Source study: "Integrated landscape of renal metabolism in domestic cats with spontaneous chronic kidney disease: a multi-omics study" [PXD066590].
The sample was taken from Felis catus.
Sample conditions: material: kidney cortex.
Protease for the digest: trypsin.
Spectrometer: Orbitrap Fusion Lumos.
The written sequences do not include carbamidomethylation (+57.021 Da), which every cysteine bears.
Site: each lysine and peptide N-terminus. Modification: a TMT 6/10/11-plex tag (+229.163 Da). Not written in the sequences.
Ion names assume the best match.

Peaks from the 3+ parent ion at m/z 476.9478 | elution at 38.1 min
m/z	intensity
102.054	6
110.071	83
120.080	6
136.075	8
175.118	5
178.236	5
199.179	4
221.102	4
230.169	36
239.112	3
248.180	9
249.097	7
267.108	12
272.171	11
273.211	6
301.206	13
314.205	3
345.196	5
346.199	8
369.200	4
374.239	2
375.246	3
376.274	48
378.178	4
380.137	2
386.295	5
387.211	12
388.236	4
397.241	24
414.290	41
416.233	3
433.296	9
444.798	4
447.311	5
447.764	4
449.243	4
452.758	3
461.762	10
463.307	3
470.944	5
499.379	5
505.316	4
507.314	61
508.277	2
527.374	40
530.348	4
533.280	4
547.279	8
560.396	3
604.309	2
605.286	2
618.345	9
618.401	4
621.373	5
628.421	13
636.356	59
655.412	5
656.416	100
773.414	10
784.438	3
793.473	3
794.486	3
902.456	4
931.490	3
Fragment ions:
376.274  y1
507.314  y2
636.356  y3
773.414  y4
387.211  y4(2+)
902.456  y5
508.277  y6(2+)
301.206  b1
414.290  b2
527.374  b3
656.416  b4
793.473  b5
397.241  b5(2+)
461.762  b6(2+)
618.345  y3-H2O
388.236  b5-H2O(2+)
452.758  b6-H2O(2+)
273.211  a1
386.295  a2
499.379  a3
628.421  a4
470.944  parent-H2O(3+)
239.112  internal EH-CO
249.097  internal EH-H2O
267.108  internal EH
102.054  immonium E
110.071  immonium H
230.169  cleaved tag
Possible peptides:
* ALIEHEMK (0.99)
Chemical formula: C58[13C]8H111N13[15N]2O17S | Error: +0.2 ppm | Intensity explained: 79% | Source protein: palmitoyl-protein hydrolase (LYPLA2, A0ABI8AN39) | Residues: 230-237 | Precursor neutral mass: 1427.822 Da